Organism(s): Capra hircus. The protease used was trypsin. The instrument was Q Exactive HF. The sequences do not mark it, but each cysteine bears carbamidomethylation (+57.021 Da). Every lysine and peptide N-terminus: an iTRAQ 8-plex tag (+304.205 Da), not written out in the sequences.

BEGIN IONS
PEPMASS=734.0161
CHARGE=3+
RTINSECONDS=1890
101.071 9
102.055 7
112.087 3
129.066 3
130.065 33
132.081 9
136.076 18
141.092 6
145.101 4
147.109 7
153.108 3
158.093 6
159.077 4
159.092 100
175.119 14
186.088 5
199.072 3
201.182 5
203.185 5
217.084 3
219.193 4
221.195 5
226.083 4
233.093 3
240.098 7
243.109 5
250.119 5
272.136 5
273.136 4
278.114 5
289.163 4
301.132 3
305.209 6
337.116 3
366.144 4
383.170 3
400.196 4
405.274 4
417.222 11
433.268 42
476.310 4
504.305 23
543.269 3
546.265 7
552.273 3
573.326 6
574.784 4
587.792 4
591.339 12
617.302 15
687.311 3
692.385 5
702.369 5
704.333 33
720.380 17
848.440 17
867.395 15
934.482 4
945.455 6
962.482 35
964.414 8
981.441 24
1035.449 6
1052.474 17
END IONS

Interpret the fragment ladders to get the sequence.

The uncharged mass of the precursor at m/z 734.0161 (3+) is 2199.026 Da.

y ions, from the C-terminus, starting at water plus a proton (19.018):
y1 175.119: +156.101 = R
y2 289.163: +114.044 = N
y3 417.222: +128.059 = Q
y4 546.265: +129.043 = E
y5 617.302: +71.037 = A
y6 704.333: +87.031 = S
y7 867.395: +163.062 = Y
y8 981.441: +114.046 = N
y9 1052.474: +71.033 = A
Delta mass, final y ion to intact peptide (MH+): 1147.56 = an unresolved gap

b series, read from the N-terminus, beginning at a proton (1.007):
b1 433.268: +432.261 = Q with the terminal +304.21
b2 504.305: +71.037 = A
b3 591.339: +87.034 = S
b4 720.380: +129.041 = E
b5 848.440: +128.060 = Q
b6 962.482: +114.042 = N

Across the two ladders, b 962.482 to the complement of y 1052.474: 186.09 = W

This spectrum was matched to QASEQNWANYSAEQNR, which has a computed mass of 2199.025 Da.

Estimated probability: 99%
Ion assignments:
imm. Q 101.071
imm. E 102.055
imm. R-NH3 112.087
imm. Y 136.076
y(1)-NH3 158.093
internal AS 159.077
imm. W 159.092
y(1) 175.119
internal AN 186.088
internal SE-H2O 199.072
internal SE 217.084
internal QN 243.109
internal NY-CO 250.119
y(2)-NH3 272.136
internal NW-CO 273.136
internal NY 278.114
y(2) 289.163
internal NW 301.132
y(3)-NH3 400.196
a(1) 405.274
y(3) 417.222
b(1) 433.268
a(2) 476.310
b(2) 504.305
y(4) 546.265
b(3)-H2O 573.326
b(3) 591.339
y(5) 617.302
y(6)-NH3 687.311
a(4) 692.385
b(4)-H2O 702.369
y(6) 704.333
b(4) 720.380
b(5) 848.440
y(7) 867.395
b(6)-NH3 945.455
b(6) 962.482
y(8)-NH3 964.414
y(8) 981.441
y(9)-NH3 1035.449
y(9) 1052.474